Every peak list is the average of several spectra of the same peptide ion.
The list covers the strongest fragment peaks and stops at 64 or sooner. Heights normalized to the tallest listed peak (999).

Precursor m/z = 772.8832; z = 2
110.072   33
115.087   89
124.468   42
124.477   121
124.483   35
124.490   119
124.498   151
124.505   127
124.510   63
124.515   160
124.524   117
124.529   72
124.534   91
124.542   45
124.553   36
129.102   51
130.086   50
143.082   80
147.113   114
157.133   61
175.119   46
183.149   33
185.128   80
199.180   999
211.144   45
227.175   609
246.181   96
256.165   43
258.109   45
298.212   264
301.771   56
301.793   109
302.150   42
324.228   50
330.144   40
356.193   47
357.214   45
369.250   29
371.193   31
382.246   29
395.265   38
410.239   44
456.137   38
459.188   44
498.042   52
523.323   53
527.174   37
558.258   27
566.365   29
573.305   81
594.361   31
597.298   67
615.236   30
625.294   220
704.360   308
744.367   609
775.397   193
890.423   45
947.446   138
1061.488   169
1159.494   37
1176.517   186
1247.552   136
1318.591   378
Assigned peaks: internal AA-CO 115.087, y1-H2O 129.102, y1-NH3 130.086, internal AA 143.082, y1 147.113, internal IA-CO 157.133, internal IA 185.128, a2 199.180, b2 227.175, y2 246.181, internal IAA 256.165, internal AAD 258.109, b3 298.212, b4 369.250, internal IAAD 371.193, internal WVE[Carboxy] 459.188, internal WVE[Carboxy]V 558.258, y5 704.360, y6 775.397, y7 890.423, y8 947.446, y9 1061.488, y10-NH3 1159.494, y10 1176.517, y11 1247.552, y12 1318.591
Best candidate: IIAADNGDAWVE[Carboxy]VK, probability 99%
Modified residues: carboxylation on E12; Formula: C68H105N17O24; Theoretical neutral mass: 1543.7518 Da; Bond coverage: 10 of 13

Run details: The sample was prepared from Escherichia coli. MS/MS fragmentation: HCD.